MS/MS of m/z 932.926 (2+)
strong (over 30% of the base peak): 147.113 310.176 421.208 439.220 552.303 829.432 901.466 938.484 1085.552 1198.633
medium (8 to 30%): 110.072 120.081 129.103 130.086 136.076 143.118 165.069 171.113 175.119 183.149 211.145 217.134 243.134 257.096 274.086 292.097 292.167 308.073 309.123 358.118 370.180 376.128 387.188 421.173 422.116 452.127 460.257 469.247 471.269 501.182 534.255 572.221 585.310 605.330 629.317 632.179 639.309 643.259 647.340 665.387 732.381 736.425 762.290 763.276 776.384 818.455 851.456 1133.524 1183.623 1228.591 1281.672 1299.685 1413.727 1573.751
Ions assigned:
- 147.113: y1+
- 310.176: y2+
- 439.220: y3+
- 552.303: y4+
- 665.387: y5+
- 736.425: y6+
- 851.456: y7+
- 938.484: y8+
- 1085.552: y9+
- 1198.633: y10+
- 1299.685: y11+
- 1413.727: y12+
- 1573.751: y13+
- 292.097: b3+
- 452.127: b4+
- 129.103: y1-H2O+
- 130.086: y1-NH3+
- 292.167: y2-H2O+
- 421.208: y3-H2O+
- 1281.672: y11-H2O+
- 274.086: b3-H2O+
- 762.290: b7-H2O+
- 763.276: b7-NH3+
- 243.134: internal-LE
- 308.073: internal-M[+15.9949]C[+57.0215]
- 358.118: internal-C[+57.0215]NT-H2O
- 376.128: internal-C[+57.0215]NT
- 387.188: internal-SDAI
- 421.173: internal-FSDA
- 422.116: internal-M[+15.9949]C[+57.0215]N
- 120.081: imm(F)
- 136.076: imm(Y)
Rank 1: GSM[+15.9949]C[+57.0215]NTLFSDAILEYK (confident)
Modified residues: oxidation on M3 and carbamidomethylation on C4 | Molecular formula: C80H125N19O28S2 | Theoretical neutral mass: 1863.8383 Da | Explained intensity: 62% | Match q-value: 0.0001 | Species: Homo sapiens | Precursor neutral mass: 1863.837 Da | Order taken from the database: G1-M3
Further peaks fit a co-eluting peptide: AVPIPPHPIYIPPSM[+15.9949]M[+15.9949]EHTLPPPPSGLPFNAQPR, 4+, precursor 932.73. Ions: b2+ 171.113, y1+ 175.119, y4+ 471.269, y5+ 585.310, y6+ 732.381, y7+ 829.432, y11+ 1183.623

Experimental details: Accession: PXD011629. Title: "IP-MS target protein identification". Antibody cross-linked to CNBr-activated Sepharose 4B, pull-down from membrane or nuclear extracts; target band excised from Coomassie-stained SDS-PAGE, in-gel digested; LC-MS/MS on Q Exactive or LTQ Orbitrap Velos. For digestion, trypsin was used. Ions fragmented via HCD.